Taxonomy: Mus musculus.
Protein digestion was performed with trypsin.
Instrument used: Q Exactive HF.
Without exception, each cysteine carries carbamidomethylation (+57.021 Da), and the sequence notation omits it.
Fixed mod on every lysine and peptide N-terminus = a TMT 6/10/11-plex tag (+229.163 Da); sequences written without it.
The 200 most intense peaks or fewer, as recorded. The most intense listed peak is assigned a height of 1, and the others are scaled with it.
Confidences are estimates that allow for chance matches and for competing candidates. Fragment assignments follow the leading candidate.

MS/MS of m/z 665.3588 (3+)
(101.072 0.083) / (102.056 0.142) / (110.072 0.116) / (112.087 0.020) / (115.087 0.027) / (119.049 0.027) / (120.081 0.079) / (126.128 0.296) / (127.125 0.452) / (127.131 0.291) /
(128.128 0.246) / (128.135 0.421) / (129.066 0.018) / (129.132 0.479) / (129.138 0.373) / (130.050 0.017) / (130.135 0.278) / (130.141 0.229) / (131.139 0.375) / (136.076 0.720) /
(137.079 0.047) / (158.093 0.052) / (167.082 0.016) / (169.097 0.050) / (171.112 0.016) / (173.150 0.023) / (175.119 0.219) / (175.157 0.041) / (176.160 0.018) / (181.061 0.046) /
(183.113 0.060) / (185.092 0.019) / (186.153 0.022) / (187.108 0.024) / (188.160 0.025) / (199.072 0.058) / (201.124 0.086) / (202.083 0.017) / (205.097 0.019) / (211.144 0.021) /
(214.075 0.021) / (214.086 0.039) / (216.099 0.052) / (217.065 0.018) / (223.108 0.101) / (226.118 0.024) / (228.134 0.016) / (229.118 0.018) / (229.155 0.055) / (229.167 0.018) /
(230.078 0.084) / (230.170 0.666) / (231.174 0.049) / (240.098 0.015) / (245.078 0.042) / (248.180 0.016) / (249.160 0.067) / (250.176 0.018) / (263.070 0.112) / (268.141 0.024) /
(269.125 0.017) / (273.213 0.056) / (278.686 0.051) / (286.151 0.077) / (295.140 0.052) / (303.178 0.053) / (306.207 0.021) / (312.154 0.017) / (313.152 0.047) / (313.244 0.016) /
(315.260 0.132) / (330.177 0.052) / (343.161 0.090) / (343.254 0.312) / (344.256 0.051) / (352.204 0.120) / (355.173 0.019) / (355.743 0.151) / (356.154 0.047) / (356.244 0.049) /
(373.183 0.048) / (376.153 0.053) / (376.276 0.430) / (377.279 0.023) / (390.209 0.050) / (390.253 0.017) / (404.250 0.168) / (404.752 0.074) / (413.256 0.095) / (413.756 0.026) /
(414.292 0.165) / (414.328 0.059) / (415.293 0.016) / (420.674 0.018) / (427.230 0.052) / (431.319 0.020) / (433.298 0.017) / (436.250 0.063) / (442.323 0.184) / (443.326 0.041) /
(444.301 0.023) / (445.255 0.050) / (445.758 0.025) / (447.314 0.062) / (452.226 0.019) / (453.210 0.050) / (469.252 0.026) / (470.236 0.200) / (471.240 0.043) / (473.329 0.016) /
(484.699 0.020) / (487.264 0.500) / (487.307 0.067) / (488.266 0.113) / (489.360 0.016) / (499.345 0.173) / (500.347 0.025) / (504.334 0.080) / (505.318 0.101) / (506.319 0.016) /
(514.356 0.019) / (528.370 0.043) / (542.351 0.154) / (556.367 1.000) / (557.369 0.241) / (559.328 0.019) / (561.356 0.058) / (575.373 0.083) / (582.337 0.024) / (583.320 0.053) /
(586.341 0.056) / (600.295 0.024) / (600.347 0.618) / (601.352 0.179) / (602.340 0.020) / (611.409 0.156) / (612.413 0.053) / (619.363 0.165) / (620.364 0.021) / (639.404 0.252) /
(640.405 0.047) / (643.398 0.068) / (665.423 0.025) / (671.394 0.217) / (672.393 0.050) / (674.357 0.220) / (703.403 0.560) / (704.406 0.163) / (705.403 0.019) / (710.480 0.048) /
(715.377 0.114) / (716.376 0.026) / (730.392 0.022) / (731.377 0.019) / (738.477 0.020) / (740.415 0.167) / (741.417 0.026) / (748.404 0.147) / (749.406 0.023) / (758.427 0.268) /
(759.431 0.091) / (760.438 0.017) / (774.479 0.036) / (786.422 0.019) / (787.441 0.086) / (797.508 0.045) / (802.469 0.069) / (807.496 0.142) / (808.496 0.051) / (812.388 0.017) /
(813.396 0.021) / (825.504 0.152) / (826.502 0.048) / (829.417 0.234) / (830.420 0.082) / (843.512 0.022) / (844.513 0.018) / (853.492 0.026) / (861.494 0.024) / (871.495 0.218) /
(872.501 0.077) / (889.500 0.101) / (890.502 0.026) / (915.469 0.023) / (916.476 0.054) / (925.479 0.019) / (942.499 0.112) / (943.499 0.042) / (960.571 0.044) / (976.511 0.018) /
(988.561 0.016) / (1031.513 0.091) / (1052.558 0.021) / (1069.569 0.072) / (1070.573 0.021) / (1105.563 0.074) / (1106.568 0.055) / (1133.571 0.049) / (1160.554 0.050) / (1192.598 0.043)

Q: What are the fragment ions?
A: y1+ 175.119, y2+ 303.178, y3+ 390.209, y4+ 487.264, y5+ 600.347, y6+ 715.377, y7+ 829.417, y8+ 942.499, y9+ 1105.563, y10+ 1192.598, b1+ 343.254, b2+ 442.323, b3+ 499.345, b4+ 556.367, b5+ 703.403, b6+ 802.469, b7+ 889.500, b8+ 1052.558, y1-NH3+ 158.093, y2-NH3+ 286.151, y3-NH3+ 373.183, y4-H2O+ 469.252, y4-NH3+ 470.236, y5-H2O+ 582.337, y5-NH3+ 583.320, y7-NH3+ 812.388, y8-NH3+ 925.479, b5-CH4SO+ 639.404, b6-CH4SO+ 738.477, b7-CH4SO+ 825.504, b7-H2O+ 871.495, a1+ 315.260, a2+ 414.328, a4+ 528.370, a6+ 774.479, int. PS-H2O 167.082, int. VS-H2O 169.097, int. PS 185.092, int. VS 187.108, int. DL-CO 201.124, int. ND-CO 202.083, int. LP 211.144, int. SQ 216.099, int. LN 228.134, int. DL 229.118, int. ND 230.078, int. PSQ-H2O 295.140, int. PSQ 313.152, int. LND 343.161, imm Q 101.072, imm R-NH3 112.087, imm Y 136.076, whole tag 230.170, reporter 126.128, reporter 127.125, reporter 127.131, reporter 128.128, reporter 128.135, reporter 129.132, reporter 129.138, reporter 130.135, reporter 130.141, reporter 131.139, imm Y iso1 137.079, whole tag iso1 231.174, b1+ iso1 344.256, b2+ iso1 443.326, y4-NH3+ iso1 471.240, y4+ iso1 488.266, b3+ iso1 500.347, b4+ iso1 557.369, y5+ iso1 601.352, b5-CH4SO+ iso1 640.405, b5+ iso1 704.406, b5+ iso2 705.403, y6+ iso1 716.376, b7-CH4SO+ iso1 826.502, y7+ iso1 830.420, b7-H2O+ iso1 872.501, b7+ iso1 890.502, y8+ iso1 943.499, y9+ iso1 1106.568

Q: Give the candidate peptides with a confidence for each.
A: LVGGM[+15.9949]VSYLNDLPSQR (prob. 99%)

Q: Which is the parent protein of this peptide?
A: Peroxisomal acyl-coenzyme A oxidase 1 (Acox1, Q9R0H0), residues 447 to 462; it is shared, with other genes numbering 2.

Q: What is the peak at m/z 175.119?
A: The peak at m/z 175.119 comes from y1+, that is, the last residue (R), charge 1+.

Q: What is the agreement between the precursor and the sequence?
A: Against the calculated m/z of 665.3575, the error is +2.0 ppm.

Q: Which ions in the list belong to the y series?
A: y1, y2, y3, y4, y5, y6, y7, y8, y9 and y10.